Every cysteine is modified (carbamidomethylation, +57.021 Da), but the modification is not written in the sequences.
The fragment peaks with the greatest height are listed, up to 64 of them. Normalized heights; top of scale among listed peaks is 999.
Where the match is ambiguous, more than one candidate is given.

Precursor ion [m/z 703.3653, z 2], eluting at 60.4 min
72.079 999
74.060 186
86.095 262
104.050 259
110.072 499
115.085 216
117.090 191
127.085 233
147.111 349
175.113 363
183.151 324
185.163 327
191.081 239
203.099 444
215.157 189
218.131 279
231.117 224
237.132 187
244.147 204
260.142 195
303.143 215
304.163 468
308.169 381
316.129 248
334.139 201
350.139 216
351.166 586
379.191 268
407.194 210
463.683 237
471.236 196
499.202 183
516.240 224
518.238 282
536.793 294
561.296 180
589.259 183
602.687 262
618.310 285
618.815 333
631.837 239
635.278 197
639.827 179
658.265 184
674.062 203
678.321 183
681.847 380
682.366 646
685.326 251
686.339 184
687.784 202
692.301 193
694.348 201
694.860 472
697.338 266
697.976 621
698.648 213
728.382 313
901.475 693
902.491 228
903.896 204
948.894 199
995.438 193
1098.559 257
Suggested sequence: TTMK(carb)PLMDNIAK, unlikely, 30%; or other, likely, 70%
What each peak is: [(901.475, "y8"), (203.099, "b2"), (147.111, "y1"), (536.793, "y9++"), (86.095, "immonium L/I"), (104.050, "immonium M"), (316.129, "b3-H2O"), (694.348, "precursor-H2O++"), (334.139, "b3"), (74.060, "a1")]

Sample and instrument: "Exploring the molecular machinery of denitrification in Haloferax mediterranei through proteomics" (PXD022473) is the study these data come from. Species of origin: Haloferax mediterranei ATCC 33500. Sample conditions: strain: R-4 (ATCC 33500); material: membrane fraction (detergent micelles); genotype: wild type; treatment: anaerobic with 50 mM nitrate (denitrifying); time: 6 days anaerobic incubation; medium: 20% salt water with 0.5% yeast extract; extract: Triton X-100 solubilised membrane proteins; method: reversed-phase peptide LC, positive ESI QTOF, Auto MS/MS. The peptides come from proteins digested with trypsin. Precursors were fragmented using CID.